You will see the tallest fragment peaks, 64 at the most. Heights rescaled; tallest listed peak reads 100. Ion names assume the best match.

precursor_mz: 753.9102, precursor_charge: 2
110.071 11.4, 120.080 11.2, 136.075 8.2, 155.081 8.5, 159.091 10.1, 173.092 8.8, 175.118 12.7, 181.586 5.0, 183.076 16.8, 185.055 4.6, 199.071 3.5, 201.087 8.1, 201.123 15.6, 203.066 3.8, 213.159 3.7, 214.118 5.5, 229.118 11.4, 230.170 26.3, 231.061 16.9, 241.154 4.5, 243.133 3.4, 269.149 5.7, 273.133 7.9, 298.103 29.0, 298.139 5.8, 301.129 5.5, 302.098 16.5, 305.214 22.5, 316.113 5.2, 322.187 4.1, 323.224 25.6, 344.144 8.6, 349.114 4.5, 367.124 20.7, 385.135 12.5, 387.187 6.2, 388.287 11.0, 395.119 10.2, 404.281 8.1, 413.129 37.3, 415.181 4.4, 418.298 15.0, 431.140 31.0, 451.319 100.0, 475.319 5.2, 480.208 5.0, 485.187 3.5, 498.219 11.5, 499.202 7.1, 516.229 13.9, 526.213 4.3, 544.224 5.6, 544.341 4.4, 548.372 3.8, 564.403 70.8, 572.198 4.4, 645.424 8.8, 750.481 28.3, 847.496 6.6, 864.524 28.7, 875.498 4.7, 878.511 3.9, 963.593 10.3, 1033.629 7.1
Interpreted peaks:
159.091 W immonium
173.092 a2
183.076 b2-18
201.087 b2
201.123 internal-DI-28
203.066 internal-DD-28
213.159 internal-IV
214.118 internal-VN
229.118 internal-DI
231.061 internal-DD
273.133 internal-NW-28
298.103 b3-18
301.129 internal-NW
302.098 internal-ADD
305.214 intact tag
316.113 b3
344.144 internal-DDI
413.129 b4-18
415.181 internal-ADDI
431.140 b4
451.319 y1
516.229 a5
526.213 b5-18
544.224 b5
564.403 y2
750.481 y3
847.496 y4-17
864.524 y4
963.593 y5
ID: EADDIVNWLK(tmtpro)
Reliability: very high
PTMs: a TMTpro tag on K10 | Bond coverage: 8 of 9 | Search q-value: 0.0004 | Protein: Protein disulfide-isomerase (P4hb, P09103) | Protein positions: 123-132 | Taxon: Mus musculus | Observed mass: 1505.806 Da

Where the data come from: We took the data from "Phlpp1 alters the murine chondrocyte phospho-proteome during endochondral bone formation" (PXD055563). Origin (species): Mus musculus. Enzyme: trypsin. The mass spectrometer was Orbitrap Fusion Lumos.